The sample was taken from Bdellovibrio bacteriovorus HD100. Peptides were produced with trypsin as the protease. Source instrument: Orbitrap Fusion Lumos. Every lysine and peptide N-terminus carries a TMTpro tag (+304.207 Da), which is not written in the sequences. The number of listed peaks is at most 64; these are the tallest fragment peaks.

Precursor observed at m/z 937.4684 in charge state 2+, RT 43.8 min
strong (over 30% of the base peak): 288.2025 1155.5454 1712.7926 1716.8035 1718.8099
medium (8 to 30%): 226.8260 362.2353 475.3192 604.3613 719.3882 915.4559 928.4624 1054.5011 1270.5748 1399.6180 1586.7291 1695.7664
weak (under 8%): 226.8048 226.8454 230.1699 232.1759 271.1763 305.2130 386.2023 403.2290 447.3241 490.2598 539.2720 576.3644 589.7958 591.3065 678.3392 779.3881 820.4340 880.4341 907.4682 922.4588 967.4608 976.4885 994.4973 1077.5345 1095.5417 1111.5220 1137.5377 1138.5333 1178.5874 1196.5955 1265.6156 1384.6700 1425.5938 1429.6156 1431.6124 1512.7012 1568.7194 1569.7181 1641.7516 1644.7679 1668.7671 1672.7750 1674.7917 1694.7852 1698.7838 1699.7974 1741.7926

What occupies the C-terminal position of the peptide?
R, arginine.

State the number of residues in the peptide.
It contains 15 residues.

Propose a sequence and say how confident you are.
GIEDTSSTTSTSDLR
Reliability: confident

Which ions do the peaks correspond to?
271.1763: y2-NH3
288.2025: y2
305.2130: cleaved tag
362.2353: b1
386.2023: y3-NH3
403.2290: y3
447.3241: a2
475.3192: b2
490.2598: y4
576.3644: a3
591.3065: y5
604.3613: b3
678.3392: y6
719.3882: b4
779.3881: y7
820.4340: b5
880.4341: y8
907.4682: b6
928.4624: p-H2O^2+
967.4608: y9
976.4885: b7-H2O
994.4973: b7
1054.5011: y10
1077.5345: b8-H2O
1095.5417: b8
1137.5377: y11-H2O
1138.5333: y11-H2O isotope
1155.5454: y11
1178.5874: b9-H2O
1196.5955: b9
1265.6156: b10-H2O
1270.5748: y12
1384.6700: b11
1399.6180: y13
1512.7012: y14
1568.7194: b13-H2O
1569.7181: b13-H2O isotope
1586.7291: b13

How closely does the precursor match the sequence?
Referenced to the computed m/z of 937.4691, the error is -0.8 ppm.

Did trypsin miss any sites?
Missed cleavages: none.

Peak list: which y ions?
y2, y3, y4, y5, y6, y7, y8, y9, y10, y11, y12, y13 and y14.

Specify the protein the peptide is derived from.
GTP cyclohydrolase 1 (folE, Q6MK87), residues 207 to 221.